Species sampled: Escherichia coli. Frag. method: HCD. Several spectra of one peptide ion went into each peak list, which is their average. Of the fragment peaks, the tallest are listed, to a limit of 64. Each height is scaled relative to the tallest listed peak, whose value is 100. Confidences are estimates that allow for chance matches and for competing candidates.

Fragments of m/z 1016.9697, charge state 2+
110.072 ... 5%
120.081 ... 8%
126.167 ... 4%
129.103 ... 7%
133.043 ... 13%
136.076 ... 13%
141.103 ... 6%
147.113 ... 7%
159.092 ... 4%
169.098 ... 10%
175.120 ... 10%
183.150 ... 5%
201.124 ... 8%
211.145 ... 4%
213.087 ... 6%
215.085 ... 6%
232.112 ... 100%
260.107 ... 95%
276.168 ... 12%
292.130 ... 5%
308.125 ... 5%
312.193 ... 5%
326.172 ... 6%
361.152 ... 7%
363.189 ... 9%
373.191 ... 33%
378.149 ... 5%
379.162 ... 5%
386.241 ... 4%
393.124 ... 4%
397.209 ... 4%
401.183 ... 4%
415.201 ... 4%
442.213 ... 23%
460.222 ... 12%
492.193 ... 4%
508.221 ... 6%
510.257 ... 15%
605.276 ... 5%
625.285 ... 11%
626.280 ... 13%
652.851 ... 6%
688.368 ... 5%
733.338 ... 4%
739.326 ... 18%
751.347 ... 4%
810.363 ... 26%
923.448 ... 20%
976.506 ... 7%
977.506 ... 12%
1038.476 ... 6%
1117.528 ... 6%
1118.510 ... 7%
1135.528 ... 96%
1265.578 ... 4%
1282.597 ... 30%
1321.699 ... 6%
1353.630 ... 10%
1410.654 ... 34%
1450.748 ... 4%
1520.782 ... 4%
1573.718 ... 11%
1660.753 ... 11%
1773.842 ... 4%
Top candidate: C[Carbamidomethyl]VLSYGAFPDIANDFSEK [near certain]
Modifications: carbamidomethylation on C1 | Elemental formula: C91H133N21O30S | Explained intensity: 81% | Bond coverage: 15 of 17 | Residues the ladder does not order: C1-V2, S16-E17
Fragment ions:
y1+: 147.113
y3+: 363.189
y4+: 510.257
y5+: 625.285
y6+: 739.326
y7+: 810.363
y8+: 923.448
y9+: 1038.476
y10+: 1135.528
y11+: 1282.597
y12+: 1353.630
y13+: 1410.654
y14+: 1573.718
y15+: 1660.753
y16+: 1773.842
b2+: 260.107
b3+: 373.191
b4+: 460.222
b7+: 751.347
y1-H2O+: 129.103
y10-NH3+: 1118.510
y11-NH3+: 1265.578
b4-H2O+: 442.213
b5-H2O+: 605.276
b7-H2O+: 733.338
a1+: 133.043
a2+: 232.112
int. LS: 201.124
int. PD: 213.087
int. YGA: 292.130
int. SYG: 308.125
int. PDI: 326.172
int. SYGA: 379.162
int. PDIA: 397.209
int. PDIAND: 626.280
F immonium: 120.081
Y immonium: 136.076